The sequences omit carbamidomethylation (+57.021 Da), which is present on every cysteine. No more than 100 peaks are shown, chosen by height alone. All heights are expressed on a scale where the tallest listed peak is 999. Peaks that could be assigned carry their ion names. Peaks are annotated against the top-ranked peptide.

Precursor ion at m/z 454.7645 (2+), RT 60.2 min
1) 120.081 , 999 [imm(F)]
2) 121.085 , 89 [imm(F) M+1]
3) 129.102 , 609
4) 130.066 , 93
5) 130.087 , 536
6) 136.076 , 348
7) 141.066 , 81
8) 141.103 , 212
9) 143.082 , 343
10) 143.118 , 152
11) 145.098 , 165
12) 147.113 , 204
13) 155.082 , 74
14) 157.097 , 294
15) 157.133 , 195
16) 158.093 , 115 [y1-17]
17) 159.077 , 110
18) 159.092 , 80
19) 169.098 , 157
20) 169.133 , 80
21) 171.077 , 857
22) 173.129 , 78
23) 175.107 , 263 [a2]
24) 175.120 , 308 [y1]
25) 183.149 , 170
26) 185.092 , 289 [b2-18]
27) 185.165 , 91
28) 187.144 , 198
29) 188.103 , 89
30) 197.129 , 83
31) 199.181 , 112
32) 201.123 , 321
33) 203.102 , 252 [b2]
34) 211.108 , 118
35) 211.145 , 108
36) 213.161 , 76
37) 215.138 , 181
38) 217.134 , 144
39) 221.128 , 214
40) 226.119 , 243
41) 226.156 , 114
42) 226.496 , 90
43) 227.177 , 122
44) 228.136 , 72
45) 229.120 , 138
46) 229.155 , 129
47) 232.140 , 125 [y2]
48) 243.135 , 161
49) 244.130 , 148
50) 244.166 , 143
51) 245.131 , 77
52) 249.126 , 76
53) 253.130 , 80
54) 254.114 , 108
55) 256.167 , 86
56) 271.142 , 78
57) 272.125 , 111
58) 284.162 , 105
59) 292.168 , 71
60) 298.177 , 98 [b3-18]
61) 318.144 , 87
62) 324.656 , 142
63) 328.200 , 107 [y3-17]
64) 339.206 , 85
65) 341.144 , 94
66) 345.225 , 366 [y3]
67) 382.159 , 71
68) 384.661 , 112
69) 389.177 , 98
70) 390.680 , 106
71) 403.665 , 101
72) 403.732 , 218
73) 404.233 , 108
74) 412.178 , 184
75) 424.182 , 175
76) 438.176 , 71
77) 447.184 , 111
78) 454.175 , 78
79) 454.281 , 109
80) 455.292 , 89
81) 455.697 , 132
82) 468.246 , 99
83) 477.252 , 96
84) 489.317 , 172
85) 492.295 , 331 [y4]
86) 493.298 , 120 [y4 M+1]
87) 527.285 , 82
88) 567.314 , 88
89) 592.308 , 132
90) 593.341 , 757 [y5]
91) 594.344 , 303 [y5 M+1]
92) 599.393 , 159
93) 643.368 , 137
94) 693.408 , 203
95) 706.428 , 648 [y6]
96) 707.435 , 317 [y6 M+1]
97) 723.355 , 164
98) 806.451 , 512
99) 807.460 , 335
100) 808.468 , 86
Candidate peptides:
  TTLTFLGR, probability 99%
Modified residues: none; Molecular formula: C41H69N11O12; Precursor mass error: +1.9 ppm; Share of listed intensity explained: 29%; Backbone bonds with an ion: 6 of 7

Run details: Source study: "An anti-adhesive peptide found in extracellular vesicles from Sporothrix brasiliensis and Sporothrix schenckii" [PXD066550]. The sample analysed here came from Sporothrix sp. EVs lyophilized, bead-lysed in 8 M urea, reduced (DTT), alkylated (iodoacetamide), trypsin-digested, stage-tip desalted; nanoLC C18 90-min gradient on Orbitrap Exploris 480, DDA with HCD. Proteolysis was carried out with trypsin. Acquired on Orbitrap Exploris 480 with HCD.